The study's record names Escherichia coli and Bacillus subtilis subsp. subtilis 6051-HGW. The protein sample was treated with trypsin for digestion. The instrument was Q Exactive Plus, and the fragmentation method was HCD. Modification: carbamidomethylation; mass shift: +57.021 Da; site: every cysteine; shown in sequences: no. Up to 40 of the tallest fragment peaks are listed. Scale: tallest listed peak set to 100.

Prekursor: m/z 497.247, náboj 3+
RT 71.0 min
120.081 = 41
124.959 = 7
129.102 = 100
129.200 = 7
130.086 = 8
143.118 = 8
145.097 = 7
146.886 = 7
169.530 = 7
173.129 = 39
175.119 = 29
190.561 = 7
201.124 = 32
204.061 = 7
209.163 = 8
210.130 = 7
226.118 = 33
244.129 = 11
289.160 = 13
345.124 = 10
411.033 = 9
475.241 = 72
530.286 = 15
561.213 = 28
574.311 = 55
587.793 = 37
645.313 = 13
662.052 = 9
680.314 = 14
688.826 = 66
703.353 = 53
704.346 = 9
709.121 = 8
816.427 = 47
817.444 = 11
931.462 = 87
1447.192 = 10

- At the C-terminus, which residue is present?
  That is arginine (R).

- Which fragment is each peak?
  y1 +R at 175.12, y2 +N at 289.16, y3 +W at 475.24, y4 +V at 574.31, y5 +E at 703.35, y6 +L at 816.43, y7 +D at 931.46, y8(2+) +K at 530.29, y9(2+) +D at 587.79, y10(2+) +D at 645.31, y11(2+) +S at 688.83, b2 +IS at 201.12, y11-17(2+) at 680.31, a2 at 173.13, internal DK at 244.13

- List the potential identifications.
  ISDDKDLEVWNR (0.99)

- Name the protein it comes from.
  Ribonucleoside-diphosphate reductase 2 subunit beta (nrdF, P37146, Escherichia coli), residues 14 to 25.

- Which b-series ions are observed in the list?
  b2.